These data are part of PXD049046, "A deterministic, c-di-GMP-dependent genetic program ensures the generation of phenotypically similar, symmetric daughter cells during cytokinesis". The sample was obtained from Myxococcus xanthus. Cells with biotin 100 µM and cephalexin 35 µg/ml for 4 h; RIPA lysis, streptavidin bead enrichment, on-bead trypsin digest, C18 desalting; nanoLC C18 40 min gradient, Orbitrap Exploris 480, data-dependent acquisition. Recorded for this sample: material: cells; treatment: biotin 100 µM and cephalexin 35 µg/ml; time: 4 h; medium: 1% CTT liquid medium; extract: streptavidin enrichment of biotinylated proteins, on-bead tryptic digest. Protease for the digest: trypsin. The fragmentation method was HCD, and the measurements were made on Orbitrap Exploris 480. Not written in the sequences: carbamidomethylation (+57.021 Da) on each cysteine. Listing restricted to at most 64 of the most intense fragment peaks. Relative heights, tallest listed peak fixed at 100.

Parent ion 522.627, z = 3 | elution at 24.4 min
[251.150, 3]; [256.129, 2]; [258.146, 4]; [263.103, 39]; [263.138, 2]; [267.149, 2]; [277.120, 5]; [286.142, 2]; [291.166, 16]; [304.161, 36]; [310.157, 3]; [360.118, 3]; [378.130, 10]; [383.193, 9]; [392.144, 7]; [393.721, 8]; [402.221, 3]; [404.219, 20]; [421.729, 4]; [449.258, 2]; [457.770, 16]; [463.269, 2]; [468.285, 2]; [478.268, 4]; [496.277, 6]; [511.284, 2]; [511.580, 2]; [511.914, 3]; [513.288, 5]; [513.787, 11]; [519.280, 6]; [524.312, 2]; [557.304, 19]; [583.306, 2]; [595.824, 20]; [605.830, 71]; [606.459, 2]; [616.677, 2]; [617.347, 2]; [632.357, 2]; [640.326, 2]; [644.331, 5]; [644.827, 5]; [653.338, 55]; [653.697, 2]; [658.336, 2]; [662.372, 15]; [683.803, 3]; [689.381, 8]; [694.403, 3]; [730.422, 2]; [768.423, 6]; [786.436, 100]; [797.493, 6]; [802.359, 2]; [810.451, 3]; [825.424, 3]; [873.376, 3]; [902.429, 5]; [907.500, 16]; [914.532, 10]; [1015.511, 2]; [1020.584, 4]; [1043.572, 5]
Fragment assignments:
304.161 y2 +ER
421.729 y7^2
478.268 y8^2 +L
513.787 y9^2 +A
557.304 y10^2 +S
605.830 y11^2 +P
404.219 y11^3
662.372 y12^2 +L
825.424 y7-17
256.129 PSA internal
Top candidate: EILPSALGPLRDER, secure
Monoisotopic mass: 1564.8573 Da
Bonds covered: 7 of 13
Another precursor seems to contribute: DFDFEKPGLDISGK (3+), giving b2 263.103, y3 291.166, b3 378.130, y5 519.280, y6 632.357, y7 689.381, y8 786.436, y9 914.532, y10 1043.572